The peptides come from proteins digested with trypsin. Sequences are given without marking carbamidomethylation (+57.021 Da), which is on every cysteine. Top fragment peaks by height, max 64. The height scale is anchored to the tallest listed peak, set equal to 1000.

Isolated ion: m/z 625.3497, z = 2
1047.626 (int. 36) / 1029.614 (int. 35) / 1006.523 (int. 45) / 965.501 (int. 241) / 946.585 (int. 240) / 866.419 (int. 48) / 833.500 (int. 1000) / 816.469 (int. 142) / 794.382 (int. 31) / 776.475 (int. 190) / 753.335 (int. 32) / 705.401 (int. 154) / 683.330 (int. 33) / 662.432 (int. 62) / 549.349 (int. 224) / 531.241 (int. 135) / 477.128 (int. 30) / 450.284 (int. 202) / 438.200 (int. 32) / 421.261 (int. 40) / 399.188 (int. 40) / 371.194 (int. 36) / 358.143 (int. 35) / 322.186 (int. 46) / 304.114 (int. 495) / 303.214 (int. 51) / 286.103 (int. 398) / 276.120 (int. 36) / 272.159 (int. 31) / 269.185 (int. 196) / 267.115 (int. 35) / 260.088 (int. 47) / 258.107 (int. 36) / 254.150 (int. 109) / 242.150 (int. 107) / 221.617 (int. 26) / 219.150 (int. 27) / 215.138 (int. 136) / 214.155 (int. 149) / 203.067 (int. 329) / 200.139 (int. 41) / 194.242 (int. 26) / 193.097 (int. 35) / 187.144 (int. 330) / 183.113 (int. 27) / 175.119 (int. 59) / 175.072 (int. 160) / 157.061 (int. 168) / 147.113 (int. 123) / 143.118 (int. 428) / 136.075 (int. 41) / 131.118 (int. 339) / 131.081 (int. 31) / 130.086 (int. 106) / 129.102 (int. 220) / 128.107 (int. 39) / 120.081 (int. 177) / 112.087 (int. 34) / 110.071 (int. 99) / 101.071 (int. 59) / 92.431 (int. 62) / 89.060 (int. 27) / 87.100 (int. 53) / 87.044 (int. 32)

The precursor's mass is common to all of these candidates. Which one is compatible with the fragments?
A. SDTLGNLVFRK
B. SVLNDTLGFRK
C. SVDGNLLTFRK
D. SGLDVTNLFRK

Choice A (SDTLGNLVFRK). Number of matched b and y ions: 11 for A, 3 for B, 3 for C and 3 for D.

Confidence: 0.99
Matched peaks: 147.11 y1, 303.21 y2, 450.28 y3, 549.35 y4, 662.43 y5, 776.48 y6, 833.50 y7, 946.59 y8, 1047.63 y9, 203.07 b2, 304.11 b3, 129.10 y1-H2O, 130.09 y1-NH3, 816.47 y7-NH3, 1029.61 y9-H2O, 286.10 b3-H2O, 399.19 b4-H2O, 683.33 b7-H2O, 175.07 a2, 276.12 a3, 187.14 internal-TL-CO, 215.14 internal-TL, 254.15 internal-TLG-H2O, 272.16 internal-TLG, 112.09 immonium R-NH3, 120.08 immonium F